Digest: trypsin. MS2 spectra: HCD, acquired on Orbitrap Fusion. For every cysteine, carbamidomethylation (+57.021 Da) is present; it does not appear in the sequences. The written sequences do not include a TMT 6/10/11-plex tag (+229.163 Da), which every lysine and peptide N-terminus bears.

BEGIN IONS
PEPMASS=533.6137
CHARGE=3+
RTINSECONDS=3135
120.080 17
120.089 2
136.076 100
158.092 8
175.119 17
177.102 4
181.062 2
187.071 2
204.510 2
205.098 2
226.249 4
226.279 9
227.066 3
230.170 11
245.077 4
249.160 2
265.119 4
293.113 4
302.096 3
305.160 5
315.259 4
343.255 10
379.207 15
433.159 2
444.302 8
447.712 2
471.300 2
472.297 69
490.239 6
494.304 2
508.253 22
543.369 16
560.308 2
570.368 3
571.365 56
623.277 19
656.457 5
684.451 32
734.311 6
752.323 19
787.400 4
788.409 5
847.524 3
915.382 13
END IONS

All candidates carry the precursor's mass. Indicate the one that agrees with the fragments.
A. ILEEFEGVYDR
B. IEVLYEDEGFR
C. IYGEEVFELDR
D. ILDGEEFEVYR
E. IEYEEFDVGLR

B, peptide IEVLYEDEGFR. Count of matched b and y ions: 2 for A, 11 for B, 2 for C, 3 for D and 3 for E.

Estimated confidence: almost certain
Marked peaks: [(120.080, "F immonium"), (136.076, "Y immonium"), (158.092, "y1-NH3"), (175.119, "y1"), (177.102, "int(GF-CO)"), (187.071, "int(EG)"), (205.098, "int(GF)"), (227.066, "int(ED-H2O)"), (230.170, "cleaved tag"), (245.077, "int(ED)"), (265.119, "int(YE-CO)"), (293.113, "int(YE)"), (302.096, "int(DEG)"), (305.160, "y2-NH3"), (315.259, "a1"), (343.255, "b1"), (379.207, "y3"), (444.302, "a2"), (472.297, "b2"), (490.239, "y4-H2O"), (508.253, "y4"), (543.369, "a3"), (571.365, "b3"), (623.277, "y5"), (656.457, "a4"), (684.451, "b4"), (734.311, "y6-H2O"), (752.323, "y6"), (847.524, "b5"), (915.382, "y7")]